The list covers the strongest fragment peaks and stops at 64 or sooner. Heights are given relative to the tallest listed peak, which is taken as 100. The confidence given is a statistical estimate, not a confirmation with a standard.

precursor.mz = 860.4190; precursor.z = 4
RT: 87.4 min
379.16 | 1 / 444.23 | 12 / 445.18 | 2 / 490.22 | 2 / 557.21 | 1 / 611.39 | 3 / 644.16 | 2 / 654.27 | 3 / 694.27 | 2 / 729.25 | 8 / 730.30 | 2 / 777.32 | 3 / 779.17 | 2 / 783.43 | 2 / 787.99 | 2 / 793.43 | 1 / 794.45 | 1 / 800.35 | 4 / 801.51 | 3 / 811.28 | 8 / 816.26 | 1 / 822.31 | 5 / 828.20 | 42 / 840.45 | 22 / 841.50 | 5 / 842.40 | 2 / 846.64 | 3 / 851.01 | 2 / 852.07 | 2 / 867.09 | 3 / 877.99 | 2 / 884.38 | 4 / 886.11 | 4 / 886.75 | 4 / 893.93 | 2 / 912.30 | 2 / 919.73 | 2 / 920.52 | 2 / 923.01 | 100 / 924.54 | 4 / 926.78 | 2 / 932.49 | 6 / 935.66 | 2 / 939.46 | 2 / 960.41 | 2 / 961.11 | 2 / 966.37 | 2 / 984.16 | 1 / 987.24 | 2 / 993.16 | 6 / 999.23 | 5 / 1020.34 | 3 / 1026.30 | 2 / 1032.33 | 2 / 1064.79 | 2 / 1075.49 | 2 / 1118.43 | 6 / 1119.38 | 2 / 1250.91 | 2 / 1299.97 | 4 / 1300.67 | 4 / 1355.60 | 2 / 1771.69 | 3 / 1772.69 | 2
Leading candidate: [TMT6plex]-MEPAAVPPQAMNSGS[Phospho]PAPQSNQVPVSLPVTQ, likely
Observed mass: 3437.647 Da
Peak annotations:
- 444.23: y4
- 840.45: y8
- 939.46: y9
- 490.22: b2
- 729.25: b5
- 828.20: b6
- 924.54: b17-H3PO4²⁺
- 800.35: a6
- 445.18: y4+i
- 730.30: b5+i
- 841.50: y8+i

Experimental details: Material from Homo sapiens was analysed. Recorded for this sample: strain: HEK293T; material: cells; extract: phosphopeptide enrichment (Fe-NTA); fraction: 6. Digestion enzyme: trypsin. Acquired on Orbitrap Fusion Lumos with CID. Fragment m/z values are accurate only to about 0.5.